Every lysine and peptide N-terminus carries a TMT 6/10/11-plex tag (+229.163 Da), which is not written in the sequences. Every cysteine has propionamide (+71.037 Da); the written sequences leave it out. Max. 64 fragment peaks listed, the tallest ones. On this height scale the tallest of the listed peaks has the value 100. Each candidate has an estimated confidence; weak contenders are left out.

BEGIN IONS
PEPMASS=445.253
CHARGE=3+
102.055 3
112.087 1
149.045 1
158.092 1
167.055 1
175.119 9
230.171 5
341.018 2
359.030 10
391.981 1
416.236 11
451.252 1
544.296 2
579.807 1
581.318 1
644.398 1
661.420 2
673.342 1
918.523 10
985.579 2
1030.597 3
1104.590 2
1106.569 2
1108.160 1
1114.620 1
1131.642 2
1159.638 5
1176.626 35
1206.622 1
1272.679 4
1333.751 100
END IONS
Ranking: {"ADQEKER": "firm"}
Modified residues: only the fixed ones | Molecular formula: C50[13C]8H98N14[15N]2O19 | Backbone bonds with an ion: 5 of 6 | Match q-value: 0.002 | Protein's organism: Mus musculus | Order not shown by the fragments: A1-D2
Peak labels: 1333.751 [precursor+]; 416.236 [b2+]; 918.523 [y5+]; 175.119 [y1+]; 1159.638 [b6+]; 230.171 [tag ion]; 1030.597 [b5+]; 102.055 [imm E]; 1131.642 [a6+]; 544.296 [b3+]; 661.420 [y3+]; 451.252 [y5-NH3++]; 158.092 [y1-NH3+]; 673.342 [b4+]; 112.087 [imm R-NH3]; 644.398 [y3-NH3+]

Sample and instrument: Sample species: Mus musculus. The study asks how loss of fatty acid 2-hydroxylase (FA2H), the cause of spastic paraplegia 35, changes the protein make-up of central nervous system myelin. Brain myelin from wild-type and FA2H knockout mice aged 6, 13 and 17 months was compared by TMT-labelled quantitative proteomics. Recorded for this sample: material: brain myelin; mixed conditions: wild type and FA2H knockout at 6, 13 and 17 months. Protein cleavage by trypsin. MS used: LTQ Orbitrap Velos. Fragment m/z values are singly charged equivalents where a charge could be assigned, and as recorded otherwise.